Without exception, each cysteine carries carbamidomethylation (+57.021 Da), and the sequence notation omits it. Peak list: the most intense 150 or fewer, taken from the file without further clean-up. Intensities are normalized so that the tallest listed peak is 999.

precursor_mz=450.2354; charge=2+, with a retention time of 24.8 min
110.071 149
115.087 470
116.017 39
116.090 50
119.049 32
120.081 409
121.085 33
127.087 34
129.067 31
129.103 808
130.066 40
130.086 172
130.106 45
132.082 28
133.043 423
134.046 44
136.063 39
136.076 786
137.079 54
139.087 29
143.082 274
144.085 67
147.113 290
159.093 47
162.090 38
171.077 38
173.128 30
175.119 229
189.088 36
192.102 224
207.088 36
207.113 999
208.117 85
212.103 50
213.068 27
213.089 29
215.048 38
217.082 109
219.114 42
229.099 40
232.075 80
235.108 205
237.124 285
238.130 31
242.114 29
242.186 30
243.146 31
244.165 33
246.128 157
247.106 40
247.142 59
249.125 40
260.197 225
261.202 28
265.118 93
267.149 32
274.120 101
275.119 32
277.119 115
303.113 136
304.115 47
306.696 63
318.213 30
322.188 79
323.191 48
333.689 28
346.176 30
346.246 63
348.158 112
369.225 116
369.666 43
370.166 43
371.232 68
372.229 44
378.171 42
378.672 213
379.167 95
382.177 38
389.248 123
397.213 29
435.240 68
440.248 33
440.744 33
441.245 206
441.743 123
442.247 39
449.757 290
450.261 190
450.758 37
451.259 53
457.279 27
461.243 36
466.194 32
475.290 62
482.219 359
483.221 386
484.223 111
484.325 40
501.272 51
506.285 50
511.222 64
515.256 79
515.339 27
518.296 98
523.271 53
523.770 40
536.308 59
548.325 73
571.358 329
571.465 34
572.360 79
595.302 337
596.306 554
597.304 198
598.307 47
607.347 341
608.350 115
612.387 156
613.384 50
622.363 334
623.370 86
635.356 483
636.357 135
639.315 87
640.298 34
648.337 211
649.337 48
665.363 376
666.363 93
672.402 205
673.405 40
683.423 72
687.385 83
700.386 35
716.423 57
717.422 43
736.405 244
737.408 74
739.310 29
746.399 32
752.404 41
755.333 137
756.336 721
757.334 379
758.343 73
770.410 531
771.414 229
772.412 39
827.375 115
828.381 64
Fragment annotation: 147.113 = y1 +K, 318.213 = y2 +K[Carbamyl], 389.248 = y3 +A, 518.296 = y4 +E, 665.363 = y5 +F, 235.108 = b2 +SF, 382.177 = b3 +F, 511.222 = b4 +E, 129.103 = y1-18, 130.086 = y1-17, 372.229 = y3-17, 501.272 = y4-17, 648.337 = y5-17, 207.113 = a2, 483.221 = a4, 120.081 = F immonium, 121.085 = F immonium 13C, 130.106 = y1-18 13C, 208.117 = a2 13C, 484.223 = a4 13C, 649.337 = y5-17 13C, 666.363 = y5 13C
Top hit: SFFEAK[Carbamyl]K (very low)
Measured neutral mass: 898.456 Da

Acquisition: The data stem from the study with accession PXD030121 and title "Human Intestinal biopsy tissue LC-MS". Species of origin: Homo sapiens. Conditions of this sample: material: colon biopsy tissue; clinical group: severe ulcerative colitis; treatment: none (no infliximab history). The proteins were cleaved with trypsin. Precursors were fragmented using HCD; instrument: Orbitrap Exploris 480.